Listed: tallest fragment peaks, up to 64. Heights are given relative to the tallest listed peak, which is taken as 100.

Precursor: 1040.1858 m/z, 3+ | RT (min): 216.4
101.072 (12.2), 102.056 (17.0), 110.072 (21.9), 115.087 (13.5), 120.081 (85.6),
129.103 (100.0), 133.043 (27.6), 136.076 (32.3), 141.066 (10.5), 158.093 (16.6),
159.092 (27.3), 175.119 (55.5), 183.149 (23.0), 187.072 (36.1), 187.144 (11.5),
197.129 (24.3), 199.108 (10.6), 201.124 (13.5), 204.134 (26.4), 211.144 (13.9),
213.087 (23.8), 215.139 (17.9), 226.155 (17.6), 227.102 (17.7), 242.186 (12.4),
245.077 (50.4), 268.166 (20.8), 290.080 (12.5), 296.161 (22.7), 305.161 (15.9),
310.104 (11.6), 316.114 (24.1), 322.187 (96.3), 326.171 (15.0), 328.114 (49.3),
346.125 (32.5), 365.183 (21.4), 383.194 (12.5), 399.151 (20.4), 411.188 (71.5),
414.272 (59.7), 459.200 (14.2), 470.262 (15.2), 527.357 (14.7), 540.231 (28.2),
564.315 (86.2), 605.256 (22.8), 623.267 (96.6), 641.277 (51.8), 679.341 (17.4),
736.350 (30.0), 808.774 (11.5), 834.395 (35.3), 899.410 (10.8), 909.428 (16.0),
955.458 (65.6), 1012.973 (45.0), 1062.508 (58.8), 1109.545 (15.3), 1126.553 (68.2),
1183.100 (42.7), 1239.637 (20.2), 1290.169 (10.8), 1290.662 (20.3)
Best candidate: [Gln->pyro-Glu]-QLADETLLKVDLENRC[Carbamidomethyl]QSLTEDLEFR
Conf.: almost certain
Lower-ranked matches: nothing close
Molecular formula: C133H216N36O48S; Calculated monoisotopic mass: 3117.5288 Da; Precursor error: +2.2 ppm; Backbone bonds with an ion: 16 of 25; Source protein: Lamin-B1 (LMNB1, P20700); Species: Homo sapiens; Measured neutral mass: 3117.536 Da
Interpreted peaks: {"175.12": "y1", "322.19": "y2", "564.32": "y4", "679.34": "y5", "909.43": "y7", "1109.55": "y9", "834.40": "y13 2+", "955.46": "y15 2+", "1012.97": "y16 2+", "1062.51": "y17 2+", "1126.55": "y18 2+", "1183.10": "y19 2+", "1239.64": "y20 2+", "1290.17": "y21 2+", "296.16": "b3", "411.19": "b4", "540.23": "b5", "641.28": "b6", "158.09": "y1-NH3", "305.16": "y2-NH3", "623.27": "b6-H2O", "736.35": "b7-H2O", "197.13": "a2", "268.17": "a3", "383.19": "a4", "187.07": "internal AD", "187.14": "internal TL-CO", "201.12": "internal SL", "215.14": "internal TL", "242.19": "internal LK", "245.08": "internal DE", "316.11": "internal ADE", "328.11": "internal DET-H2O", "346.13": "internal DET", "101.07": "imm(Q)", "102.06": "imm(E)", "120.08": "imm(F)", "133.04": "imm(C(cam))", "1290.66": "y21 2+ M+1"}

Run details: Sample origin: Homo sapiens. The sample: material: peripheral blood mononuclear cells; treatment: untreated control; extract: nuclear proteins; method: Q Exactive LC-MS/MS. enzyme=trypsin. The spectra were recorded with HCD fragmentation.